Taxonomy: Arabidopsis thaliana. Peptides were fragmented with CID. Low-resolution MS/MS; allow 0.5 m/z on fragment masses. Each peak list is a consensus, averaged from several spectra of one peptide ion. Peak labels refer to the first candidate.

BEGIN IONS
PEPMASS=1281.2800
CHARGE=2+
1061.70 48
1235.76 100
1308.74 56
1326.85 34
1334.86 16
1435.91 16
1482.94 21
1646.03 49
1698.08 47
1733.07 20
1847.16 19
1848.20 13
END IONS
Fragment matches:
y9 1235.76
y13 1646.03
y7 1061.70
b10 1326.85
b12-H2O 1482.94
y14 1733.07
y15 1847.16
y10 1334.86
y11 1435.91
y15 isotope 1848.20
Best hit: (itraq8)-LAILNSPLTVSSPVPGLFK(itraq8)
Reliability: 90%
Mods: an iTRAQ 8-plex tag on the N-terminus and an iTRAQ 8-plex tag on K19 | Calculated monoisotopic mass: 2560.5454 Da | Matched intensity: 76%